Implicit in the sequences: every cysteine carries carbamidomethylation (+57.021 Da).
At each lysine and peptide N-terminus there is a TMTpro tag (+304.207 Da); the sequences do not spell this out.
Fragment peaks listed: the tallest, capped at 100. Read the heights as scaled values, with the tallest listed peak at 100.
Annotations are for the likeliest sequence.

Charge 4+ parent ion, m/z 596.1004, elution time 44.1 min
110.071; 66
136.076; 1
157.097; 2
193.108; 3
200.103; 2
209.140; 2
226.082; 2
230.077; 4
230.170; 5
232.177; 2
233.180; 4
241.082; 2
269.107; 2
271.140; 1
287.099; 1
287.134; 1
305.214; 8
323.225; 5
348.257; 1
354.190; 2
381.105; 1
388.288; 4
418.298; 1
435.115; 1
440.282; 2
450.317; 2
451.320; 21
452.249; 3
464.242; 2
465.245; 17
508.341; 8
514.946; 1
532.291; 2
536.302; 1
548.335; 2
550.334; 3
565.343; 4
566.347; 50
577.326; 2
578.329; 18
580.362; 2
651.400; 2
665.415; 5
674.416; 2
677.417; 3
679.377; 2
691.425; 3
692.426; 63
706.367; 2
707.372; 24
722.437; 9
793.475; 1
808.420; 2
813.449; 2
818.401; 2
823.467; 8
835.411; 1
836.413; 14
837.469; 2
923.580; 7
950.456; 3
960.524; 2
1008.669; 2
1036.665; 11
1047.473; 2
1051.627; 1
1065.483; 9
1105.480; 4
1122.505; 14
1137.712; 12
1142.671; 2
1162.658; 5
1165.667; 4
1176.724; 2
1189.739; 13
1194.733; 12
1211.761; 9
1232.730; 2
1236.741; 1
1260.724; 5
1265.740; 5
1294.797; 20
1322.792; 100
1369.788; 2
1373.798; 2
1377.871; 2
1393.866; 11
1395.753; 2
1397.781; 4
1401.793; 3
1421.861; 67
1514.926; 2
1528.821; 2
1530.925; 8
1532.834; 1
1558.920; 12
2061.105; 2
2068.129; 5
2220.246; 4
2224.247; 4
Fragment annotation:
mz,ion
110.071,Imm-H
269.107,int(HM)
287.134,int(TGQ)
305.214,tag ion
451.320,y(1)
508.341,y(2)
674.416,y(4)-18
692.426,y(4)
823.467,y(5)
923.580,b(3)
960.524,y(6)
1008.669,a(4)
1036.665,b(4)
1137.712,b(5)
1176.724,b(6)-18
1194.733,b(6)
1294.797,a(7)
1322.792,b(7)
1393.866,a(8)
1421.861,b(8)
1530.925,a(9)
1558.920,b(9)
What it could be:
1. KGEITGQVHMPSGK, 99%
Chemical formula: C86[13C]21H180N22[15N]6O29S
Mass error: +0.3 ppm
Explained intensity: 56%
Backbone bonds with an ion: 10 of 13
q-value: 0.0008
From protein: Filamin B (Flnb, A0A0G2JXT8)
Measured neutral mass: 2380.372 Da
Order not fixed by the main ion series: K1-E3, P11-S12

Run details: The biological material was derived from Rattus norvegicus. Conditions of this sample: material: hippocampus; time: aged (70 weeks old at start); tmt mix: ethanol gavage and water gavage rats; fraction: 12. Protease for the digest: trypsin. Run on Q Exactive HF.